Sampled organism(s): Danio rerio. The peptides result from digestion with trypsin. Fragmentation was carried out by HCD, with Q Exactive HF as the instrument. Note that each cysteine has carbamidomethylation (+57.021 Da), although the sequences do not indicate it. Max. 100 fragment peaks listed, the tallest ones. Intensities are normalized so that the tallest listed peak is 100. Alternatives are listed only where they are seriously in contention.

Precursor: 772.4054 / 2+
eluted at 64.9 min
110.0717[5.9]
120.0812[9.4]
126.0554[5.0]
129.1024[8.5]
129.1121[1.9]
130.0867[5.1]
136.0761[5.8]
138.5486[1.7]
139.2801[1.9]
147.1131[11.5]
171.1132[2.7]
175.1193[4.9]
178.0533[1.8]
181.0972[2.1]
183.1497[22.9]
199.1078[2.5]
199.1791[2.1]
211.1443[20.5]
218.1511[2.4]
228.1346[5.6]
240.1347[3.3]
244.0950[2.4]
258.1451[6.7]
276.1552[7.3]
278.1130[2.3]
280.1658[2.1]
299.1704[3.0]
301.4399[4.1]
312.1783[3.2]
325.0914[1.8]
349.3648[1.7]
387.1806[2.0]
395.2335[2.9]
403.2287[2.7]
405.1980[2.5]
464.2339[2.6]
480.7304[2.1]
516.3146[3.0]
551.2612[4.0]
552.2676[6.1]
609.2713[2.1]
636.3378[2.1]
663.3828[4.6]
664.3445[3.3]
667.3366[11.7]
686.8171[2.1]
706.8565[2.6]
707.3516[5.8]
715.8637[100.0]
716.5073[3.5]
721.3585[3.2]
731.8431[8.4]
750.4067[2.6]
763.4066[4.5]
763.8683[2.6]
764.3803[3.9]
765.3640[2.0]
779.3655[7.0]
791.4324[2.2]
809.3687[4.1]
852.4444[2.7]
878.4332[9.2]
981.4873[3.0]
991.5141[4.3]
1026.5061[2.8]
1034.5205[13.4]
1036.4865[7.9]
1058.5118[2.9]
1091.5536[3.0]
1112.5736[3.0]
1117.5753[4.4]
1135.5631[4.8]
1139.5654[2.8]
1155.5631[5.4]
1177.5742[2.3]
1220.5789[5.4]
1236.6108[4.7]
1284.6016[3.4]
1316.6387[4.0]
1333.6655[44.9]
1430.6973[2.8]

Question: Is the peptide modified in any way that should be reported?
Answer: None.

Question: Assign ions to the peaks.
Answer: F immonium = 120.0812, y1-H2O = 129.1024, y1-NH3 = 130.0867, y1 = 147.1131, internal-PT-CO = 171.1132, internal-PT-H2O = 181.0972, a2 = 183.1497, internal-PT = 199.1078, b2 = 211.1443, internal-NL = 228.1346, y2-H2O = 258.1451, y2 = 276.1552, y3 = 405.1980, y4 = 552.2676, y11++ = 667.3366, y12-H2O++ = 706.8565, y12-NH3++ = 707.3516, y12++ = 715.8637, p-H2O++ = 763.4066, y6 = 809.3687, y8 = 1036.4865, y9 = 1135.5631, y10 = 1236.6108, y11-NH3 = 1316.6387, y11 = 1333.6655

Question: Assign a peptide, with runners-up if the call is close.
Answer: IPPTVNLQEFEEK 99%

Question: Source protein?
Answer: Aminoacylase-1 isoform X1 (acy1, A0AC58IDX9), residues 296 to 308.

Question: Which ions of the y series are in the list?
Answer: y1, y2, y3, y4, y6, y8, y9, y10, y11 and y12.

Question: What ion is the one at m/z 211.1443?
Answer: The identity of the m/z 211.1443 peak is b2: the first 2 residues (IP), charge 1+.

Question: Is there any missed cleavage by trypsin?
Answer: No.